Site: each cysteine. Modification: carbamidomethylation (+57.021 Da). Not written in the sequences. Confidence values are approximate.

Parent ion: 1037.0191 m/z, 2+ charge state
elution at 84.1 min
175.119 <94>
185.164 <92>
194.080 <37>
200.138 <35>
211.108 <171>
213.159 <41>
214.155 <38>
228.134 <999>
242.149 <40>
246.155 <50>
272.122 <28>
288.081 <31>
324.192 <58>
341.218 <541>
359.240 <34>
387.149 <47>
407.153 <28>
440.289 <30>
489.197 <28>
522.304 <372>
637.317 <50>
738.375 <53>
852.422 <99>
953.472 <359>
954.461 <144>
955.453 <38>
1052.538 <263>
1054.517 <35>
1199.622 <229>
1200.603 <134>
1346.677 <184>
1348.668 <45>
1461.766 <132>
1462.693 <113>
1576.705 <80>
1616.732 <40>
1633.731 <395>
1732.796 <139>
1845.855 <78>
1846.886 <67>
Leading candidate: VQLVGDDFFVTNTDYLAR [0.99]
Formula: C94H141N23O30 | Theoretical neutral mass: 2072.0215 Da | Precursor mass error: +1.0 ppm | Intensity explained: 83% | Cleavages seen: 14 of 17 | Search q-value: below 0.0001 | Protein match: Enolase (eno, Q97QS2) | Position in protein: 313-330 | Neutral mass: 2072.024 Da | Residues the ladder does not order: V1-Q2, T13-D14
Fragment matches:
y1: 175.119
int(LV-CO): 185.164
a2: 200.138
b2-NH3: 211.108
int(LV): 213.159
int(QL-CO): 214.155
b2: 228.134
int(QL): 242.149
y2: 246.155
int(VGD): 272.122
int(GDD): 288.081
b3-NH3: 324.192
b3: 341.218
y3: 359.240
int(VGDD): 387.149
b4: 440.289
y4: 522.304
y6: 738.375
y7: 852.422
y8: 953.472
y9: 1052.538
y10: 1199.622
y11: 1346.677
y13: 1576.705
y14-NH3: 1616.732
y14: 1633.731
y15: 1732.796

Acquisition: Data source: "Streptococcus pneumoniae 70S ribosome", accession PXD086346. Origin (species): Streptococcus pneumoniae TIGR4. Sample conditions: strain: TIGR4; material: purified 70S ribosome; extract: in-gel trypsin digest, three gel slices. Cleavage enzyme: trypsin. Instrument used: Q Exactive HF.